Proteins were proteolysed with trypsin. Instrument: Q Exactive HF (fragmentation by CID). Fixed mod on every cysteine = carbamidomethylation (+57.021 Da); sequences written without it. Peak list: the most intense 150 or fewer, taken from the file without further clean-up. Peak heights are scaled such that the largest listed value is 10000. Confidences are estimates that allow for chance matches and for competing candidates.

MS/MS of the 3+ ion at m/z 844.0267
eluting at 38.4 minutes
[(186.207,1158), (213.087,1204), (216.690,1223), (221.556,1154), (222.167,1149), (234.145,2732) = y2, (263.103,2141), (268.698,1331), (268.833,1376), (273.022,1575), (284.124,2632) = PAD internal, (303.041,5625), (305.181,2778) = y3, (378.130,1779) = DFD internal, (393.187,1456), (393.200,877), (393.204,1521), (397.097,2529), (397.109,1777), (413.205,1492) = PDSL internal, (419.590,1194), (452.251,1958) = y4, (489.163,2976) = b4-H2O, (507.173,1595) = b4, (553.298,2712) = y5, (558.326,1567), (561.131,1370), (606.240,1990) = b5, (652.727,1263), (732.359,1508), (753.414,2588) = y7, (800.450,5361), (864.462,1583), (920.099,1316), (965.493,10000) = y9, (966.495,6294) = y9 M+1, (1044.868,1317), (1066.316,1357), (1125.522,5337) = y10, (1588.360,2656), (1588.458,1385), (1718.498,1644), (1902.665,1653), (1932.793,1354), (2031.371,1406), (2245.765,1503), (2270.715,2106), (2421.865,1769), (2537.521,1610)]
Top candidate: EDFDVEPADSEGNCPDSLTFASK (confidence 0.90)
Formula: C106H156N26O44S; Calculated mass: 2529.0489 Da; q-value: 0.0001